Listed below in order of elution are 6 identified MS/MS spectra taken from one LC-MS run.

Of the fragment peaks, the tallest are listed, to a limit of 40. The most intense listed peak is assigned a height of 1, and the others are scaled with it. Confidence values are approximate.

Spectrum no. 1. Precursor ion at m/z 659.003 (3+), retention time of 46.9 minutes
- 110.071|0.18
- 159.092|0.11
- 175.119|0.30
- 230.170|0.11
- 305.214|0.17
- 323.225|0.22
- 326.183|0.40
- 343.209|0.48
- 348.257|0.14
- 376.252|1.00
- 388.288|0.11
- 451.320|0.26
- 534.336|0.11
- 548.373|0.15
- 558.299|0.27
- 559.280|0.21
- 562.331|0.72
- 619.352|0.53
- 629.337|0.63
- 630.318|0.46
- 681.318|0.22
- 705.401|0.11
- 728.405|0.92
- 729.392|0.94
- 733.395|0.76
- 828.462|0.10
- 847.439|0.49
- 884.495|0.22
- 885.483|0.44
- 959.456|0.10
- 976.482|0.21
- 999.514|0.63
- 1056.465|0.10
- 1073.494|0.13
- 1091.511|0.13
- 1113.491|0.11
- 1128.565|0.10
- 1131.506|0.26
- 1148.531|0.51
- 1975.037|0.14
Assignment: [+304.2071]-AWGNNQ[+0.9840]DGVVASQPAR - 99%
Mods: a TMTpro tag on the N-terminus and deamidation on Q6 | Intensity explained: 72% | Precursor neutral mass: 1973.987 Da
Ions assigned: 159.092 immonium W | 175.119 y1 | 305.214 intact tag | 326.183 y3-17 | 343.209 y3 | 348.257 a1 | 376.252 b1 | 534.336 a2 | 558.299 y5 | 562.331 b2 | 619.352 b3 | 629.337 y6 | 705.401 a4 | 728.405 y7 | 733.395 b4 | 847.439 b5 | 884.495 y9 | 959.456 b6-17 | 976.482 b6 | 999.514 y10 | 1073.494 b7-18 | 1091.511 b7 | 1128.565 y11 | 1131.506 b8-17 | 1148.531 b8

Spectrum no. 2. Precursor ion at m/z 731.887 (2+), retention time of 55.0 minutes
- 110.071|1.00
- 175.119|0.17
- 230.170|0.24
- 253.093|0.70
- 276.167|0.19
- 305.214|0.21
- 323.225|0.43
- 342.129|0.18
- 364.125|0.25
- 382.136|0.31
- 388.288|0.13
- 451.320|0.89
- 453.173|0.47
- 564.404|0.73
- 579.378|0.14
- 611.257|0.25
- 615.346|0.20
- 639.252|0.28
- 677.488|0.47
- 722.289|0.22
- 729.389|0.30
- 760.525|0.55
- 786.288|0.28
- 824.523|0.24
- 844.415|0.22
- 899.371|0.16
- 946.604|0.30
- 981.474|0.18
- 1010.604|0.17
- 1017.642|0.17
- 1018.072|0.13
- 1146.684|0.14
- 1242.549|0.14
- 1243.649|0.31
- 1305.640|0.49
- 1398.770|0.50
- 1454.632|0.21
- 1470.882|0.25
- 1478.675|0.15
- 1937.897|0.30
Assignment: HDEAWM[+15.9949]ILK[+304.2071] - 98%
Mods: oxidation on M6 and a TMTpro tag on K9 | Intensity explained: 62% | Precursor neutral mass: 1461.759 Da
Ions assigned: 110.071 immonium H | 253.093 b2 | 305.214 intact tag | 364.125 b3-18 | 382.136 b3 | 451.320 y1 | 453.173 b4 | 564.404 y2 | 611.257 a5 | 639.252 b5 | 677.488 y3 | 722.289 b6-64 | 760.525 y4-64 | 786.288 b6 | 824.523 y4 | 899.371 b7 | 946.604 y5-64 | 1010.604 y5 | 1017.642 y6-64 | 1146.684 y7-64

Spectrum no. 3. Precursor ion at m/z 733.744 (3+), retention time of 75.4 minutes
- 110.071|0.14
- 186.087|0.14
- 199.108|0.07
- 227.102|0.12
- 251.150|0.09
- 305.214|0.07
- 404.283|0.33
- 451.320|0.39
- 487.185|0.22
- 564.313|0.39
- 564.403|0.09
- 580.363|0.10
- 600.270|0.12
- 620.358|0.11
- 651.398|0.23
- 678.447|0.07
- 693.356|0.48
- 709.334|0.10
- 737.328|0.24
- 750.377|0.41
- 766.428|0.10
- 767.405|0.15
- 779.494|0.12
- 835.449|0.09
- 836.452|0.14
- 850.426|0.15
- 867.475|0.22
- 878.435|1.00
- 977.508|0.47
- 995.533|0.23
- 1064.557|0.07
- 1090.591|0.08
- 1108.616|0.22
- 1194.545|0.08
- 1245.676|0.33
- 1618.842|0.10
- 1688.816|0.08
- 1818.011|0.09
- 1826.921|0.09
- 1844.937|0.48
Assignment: [+304.2071]-SVETNIDQDITNLK[+304.2071] picked at isotope +1 - 90%
Mods: a TMTpro tag on the N-terminus and a TMTpro tag on K14 | Intensity explained: 13% | Precursor neutral mass: 2198.210 Da (M+1 peak)
Ions assigned: 305.214 intact tag | 451.320 y1 | 564.403 y2 | 620.358 b3 | 678.447 y3 | 779.494 y4 | 835.449 b5 | 836.452 b5 13C

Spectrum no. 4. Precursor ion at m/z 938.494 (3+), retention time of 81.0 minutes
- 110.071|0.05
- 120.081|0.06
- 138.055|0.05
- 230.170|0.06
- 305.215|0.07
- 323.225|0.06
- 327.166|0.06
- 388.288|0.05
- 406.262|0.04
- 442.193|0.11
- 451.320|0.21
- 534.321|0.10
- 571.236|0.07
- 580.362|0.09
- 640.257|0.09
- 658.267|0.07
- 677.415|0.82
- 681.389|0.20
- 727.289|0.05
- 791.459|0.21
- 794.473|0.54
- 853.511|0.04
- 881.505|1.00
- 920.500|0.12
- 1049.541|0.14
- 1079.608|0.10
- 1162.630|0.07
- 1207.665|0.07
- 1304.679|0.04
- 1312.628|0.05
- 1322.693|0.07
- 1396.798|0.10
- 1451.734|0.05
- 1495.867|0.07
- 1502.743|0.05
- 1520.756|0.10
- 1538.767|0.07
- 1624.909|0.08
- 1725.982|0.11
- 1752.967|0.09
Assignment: [+304.2071]-TQFLSPTQN[+0.9840]ESLLEENPEK[+304.2071] - 98%
Mods: a TMTpro tag on the N-terminus, deamidation on N9 and a TMTpro tag on K19 | Intensity explained: 83% | Precursor neutral mass: 2812.460 Da
Ions assigned: 120.081 immonium F | 305.215 intact tag | 327.166 PTQ internal | 406.262 b1 | 442.193 PTQN[+0.9840] internal | 451.320 y1 | 534.321 b2 | 571.236 PTQN[+0.9840]E internal | 580.362 y2 | 658.267 PTQN[+0.9840]ES internal | 677.415 y3 | 681.389 b3 | 791.459 y4 | 794.473 b4 | 853.511 a5 | 881.505 b5 | 920.500 y5 | 1049.541 y6 | 1079.608 b7 | 1162.630 y7 | 1207.665 b8 | 1304.679 b9-18 | 1322.693 b9 | 1451.734 b10 | 1520.756 b11-18 | 1538.767 b11

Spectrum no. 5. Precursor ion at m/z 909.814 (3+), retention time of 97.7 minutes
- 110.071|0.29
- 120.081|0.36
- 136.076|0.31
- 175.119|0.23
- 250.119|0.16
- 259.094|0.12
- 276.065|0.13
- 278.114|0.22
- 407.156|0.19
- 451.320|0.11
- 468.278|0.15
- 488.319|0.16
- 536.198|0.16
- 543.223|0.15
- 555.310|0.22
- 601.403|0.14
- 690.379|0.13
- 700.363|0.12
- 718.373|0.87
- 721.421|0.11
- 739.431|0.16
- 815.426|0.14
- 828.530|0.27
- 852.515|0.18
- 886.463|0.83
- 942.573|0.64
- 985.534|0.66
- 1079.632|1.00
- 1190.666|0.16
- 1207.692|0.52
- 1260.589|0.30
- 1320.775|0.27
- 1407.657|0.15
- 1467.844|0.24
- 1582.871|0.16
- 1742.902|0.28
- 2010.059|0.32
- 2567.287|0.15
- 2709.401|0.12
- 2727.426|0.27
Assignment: [+304.2071]-YSYPAVC[+57.0215]DFLQHNNLLSILR - 99%
Mods: a TMTpro tag on the N-terminus and carbamidomethylation on C7 | Intensity explained: 85% | Precursor neutral mass: 2726.420 Da | Peptide ends: one end was not made by the enzyme
Ions assigned: 110.071 immonium H | 120.081 immonium F | 136.076 immonium Y | 175.119 y1 | 276.065 C[+57.0215]D internal | 468.278 b1 | 488.319 y4 | 543.223 PAVC[+57.0215]D internal | 555.310 b2 | 601.403 y5 | 690.379 a3 | 700.363 b3-18 | 718.373 b3 | 815.426 b4 | 828.530 y7 | 886.463 b5 | 942.573 y8 | 985.534 b6 | 1079.632 y9 | 1190.666 y10-17 | 1207.692 y10 | 1260.589 b8 | 1320.775 y11 | 1407.657 b9 | 1467.844 y12 | 1582.871 y13 | 1742.902 y14 | 2010.059 y17 | 2727.426 precursor

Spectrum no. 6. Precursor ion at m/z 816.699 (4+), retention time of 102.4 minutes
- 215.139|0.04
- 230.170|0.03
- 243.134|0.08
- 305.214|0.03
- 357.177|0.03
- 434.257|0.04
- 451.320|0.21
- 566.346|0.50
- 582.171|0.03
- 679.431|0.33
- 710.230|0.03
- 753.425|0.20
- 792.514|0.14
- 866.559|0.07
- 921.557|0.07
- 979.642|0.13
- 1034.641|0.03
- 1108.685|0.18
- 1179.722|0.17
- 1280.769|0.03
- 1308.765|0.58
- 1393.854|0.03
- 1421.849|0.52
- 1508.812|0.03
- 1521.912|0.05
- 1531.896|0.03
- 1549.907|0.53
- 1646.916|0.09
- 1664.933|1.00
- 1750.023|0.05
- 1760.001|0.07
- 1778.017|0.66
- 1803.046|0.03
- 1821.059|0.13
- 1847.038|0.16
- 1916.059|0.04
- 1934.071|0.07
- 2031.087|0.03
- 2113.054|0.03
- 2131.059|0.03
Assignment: [+304.2071]-EK[+304.2071]IEAELQDIC[+47.9847]SDVLELLDK[+304.2071] - 85%
Mods: a TMTpro tag on the N-terminus, a TMTpro tag on K2, trioxidation on C11 and a TMTpro tag on K20 | Intensity explained: 88% | Precursor neutral mass: 3262.767 Da
Ions assigned: 215.139 IE-28 internal | 243.134 IE internal | 305.214 intact tag | 357.177 LQD internal | 434.257 b1 | 451.320 y1 | 566.346 y2 | 679.431 y3 | 792.514 y4 | 866.559 b2 | 921.557 y5 | 979.642 b3 | 1034.641 y6 | 1108.685 b4 | 1179.722 b5 | 1280.769 a6 | 1308.765 b6 | 1393.854 a7 | 1421.849 b7 | 1521.912 a8 | 1531.896 b8-18 | 1549.907 b8 | 1646.916 b9-18 | 1664.933 b9 | 1750.023 a10 | 1760.001 b10-18 | 1778.017 b10 | 2113.054 b13-18 | 2131.059 b13

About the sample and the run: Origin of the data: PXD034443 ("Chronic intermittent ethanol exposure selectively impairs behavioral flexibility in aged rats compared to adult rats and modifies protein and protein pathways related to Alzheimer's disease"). The sample was sourced from Rattus norvegicus. Recorded for this sample: material: hippocampus; time: young adult (8 weeks old at start); tmt mix: ethanol gavage and water gavage rats; fraction: 19. Peptides were produced with trypsin as the protease. The peptides were measured on Q Exactive HF.